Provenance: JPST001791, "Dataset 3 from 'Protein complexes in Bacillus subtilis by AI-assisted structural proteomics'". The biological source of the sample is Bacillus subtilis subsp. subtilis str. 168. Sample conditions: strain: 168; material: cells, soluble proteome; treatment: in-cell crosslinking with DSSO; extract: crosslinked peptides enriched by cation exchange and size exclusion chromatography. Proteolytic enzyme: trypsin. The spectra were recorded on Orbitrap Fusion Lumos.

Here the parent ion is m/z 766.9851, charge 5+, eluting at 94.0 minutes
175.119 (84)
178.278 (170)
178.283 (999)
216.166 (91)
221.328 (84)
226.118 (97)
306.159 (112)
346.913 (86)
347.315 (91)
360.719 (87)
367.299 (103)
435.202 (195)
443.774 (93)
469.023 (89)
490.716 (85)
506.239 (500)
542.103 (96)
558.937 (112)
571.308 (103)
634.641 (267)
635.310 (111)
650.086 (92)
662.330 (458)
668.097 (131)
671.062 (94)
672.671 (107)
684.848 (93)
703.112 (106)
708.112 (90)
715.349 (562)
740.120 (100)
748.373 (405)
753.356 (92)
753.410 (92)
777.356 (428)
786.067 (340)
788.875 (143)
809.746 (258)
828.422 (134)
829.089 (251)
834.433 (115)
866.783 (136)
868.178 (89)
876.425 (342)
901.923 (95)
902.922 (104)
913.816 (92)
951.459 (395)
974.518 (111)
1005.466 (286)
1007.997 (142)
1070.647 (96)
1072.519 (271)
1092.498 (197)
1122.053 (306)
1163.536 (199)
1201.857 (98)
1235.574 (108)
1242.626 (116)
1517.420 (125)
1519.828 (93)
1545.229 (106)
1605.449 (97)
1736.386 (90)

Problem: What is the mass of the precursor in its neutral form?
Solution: 3829.889 Da [(m/z − 1.00728) × 5].

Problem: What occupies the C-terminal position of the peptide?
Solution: R, arginine.

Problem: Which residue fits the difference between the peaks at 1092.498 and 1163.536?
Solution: Peak-to-peak difference 71.038; matches alanine (A), residue mass 71.037.

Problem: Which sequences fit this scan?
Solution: MDHEDTHLGKVEIAPEVIEVIAGIAASEVDGVAEMR (0.99)

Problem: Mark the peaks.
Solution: {"y1": 175.119, "y2": 306.159, "y3": 435.202, "y4": 506.239, "b17³⁺": 634.641, "y6": 662.330, "b19³⁺": 715.349, "b20³⁺": 748.373, "b13²⁺": 753.356, "y7": 777.356, "b21³⁺": 786.067, "b14²⁺": 788.875, "b22³⁺": 809.746, "y8": 876.425, "b16²⁺": 901.923, "b17²⁺": 951.459, "y9": 1005.466, "b18²⁺": 1007.997, "b19²⁺": 1072.519, "y10": 1092.498, "b20²⁺": 1122.053, "y11": 1163.536, "b23²⁺": 1242.626}

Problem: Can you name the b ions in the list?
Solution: b13, b14, b16, b17, b18, b19, b20, b21, b22 and b23.

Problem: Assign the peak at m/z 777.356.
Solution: It is y7 at m/z 777.356: the last 7 residues (DGVAEMR), charge 1+.

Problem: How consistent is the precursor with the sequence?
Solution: Theoretical m/z 766.9846; mass error +0.6 ppm.

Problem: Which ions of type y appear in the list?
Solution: y1, y2, y3, y4, y6, y7, y8, y9, y10 and y11.